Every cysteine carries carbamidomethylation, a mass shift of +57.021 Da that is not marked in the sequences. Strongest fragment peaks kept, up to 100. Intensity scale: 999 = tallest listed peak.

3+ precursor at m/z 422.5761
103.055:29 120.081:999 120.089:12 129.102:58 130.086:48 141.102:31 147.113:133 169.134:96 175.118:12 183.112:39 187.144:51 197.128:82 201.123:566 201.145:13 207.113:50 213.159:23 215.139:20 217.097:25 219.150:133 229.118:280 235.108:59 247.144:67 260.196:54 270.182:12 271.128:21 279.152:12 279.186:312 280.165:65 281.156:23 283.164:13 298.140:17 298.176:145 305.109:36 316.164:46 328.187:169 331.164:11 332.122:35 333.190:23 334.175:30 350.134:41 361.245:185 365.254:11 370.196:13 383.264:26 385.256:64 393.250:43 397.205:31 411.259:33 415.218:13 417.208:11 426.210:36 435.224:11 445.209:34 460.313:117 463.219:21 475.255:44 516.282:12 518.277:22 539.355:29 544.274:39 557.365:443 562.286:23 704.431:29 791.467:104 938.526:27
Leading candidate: DLVFSFPVTIK
Confidence: 99%
Alternative assignments: -
PTMs: none
Elemental formula: C62H96N12O16
Mass error: -0.2 ppm
Explained intensity: 87%
Bond coverage: 9 of 10
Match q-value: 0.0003
Protein: Malate dehydrogenase (PSYICH_LOCUS7078, A0A9P0GDA6)
Fragment annotation: 120.081 Imm-F, 129.102 y(1)-H2O, 130.086 y(1)-NH3, 147.113 y(1), 169.134 int(PV-CO), 187.144 int(TI-CO), 197.128 int(PV), 201.123 a(2), 207.113 int(FS-CO), 213.159 int(LV), 215.139 int(TI), 217.097 int(FS-H2O), 219.150 int(VF-CO), 229.118 b(2), 235.108 int(FS), 247.144 int(VF), 260.196 y(2), 270.182 y(5)-H2O 2+, 279.186 y(5) 2+, 280.165 int(PVT-H2O), 298.176 int(PVT), 316.164 int(VFS-H2O), 328.187 b(3), 334.175 int(VFS), 361.245 y(3), 411.259 int(PVTI), 460.313 y(4), 475.255 b(4), 539.355 y(5)-H2O, 544.274 b(5)-H2O, 557.365 y(5), 562.286 b(5), 704.431 y(6), 791.467 y(7), 938.526 y(8)

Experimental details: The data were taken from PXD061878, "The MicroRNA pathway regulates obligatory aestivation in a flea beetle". Organism of origin: Psylliodes chrysocephalus. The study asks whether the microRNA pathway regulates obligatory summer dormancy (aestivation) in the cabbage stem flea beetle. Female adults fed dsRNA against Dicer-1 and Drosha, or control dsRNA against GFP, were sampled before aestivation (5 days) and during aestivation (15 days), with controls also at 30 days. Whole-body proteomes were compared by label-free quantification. Conditions of this sample: material: whole body, adult females (pool of 4). Cleaved with trypsin. The peptide ions were fragmented by HCD; the mass spectrometer was Q Exactive.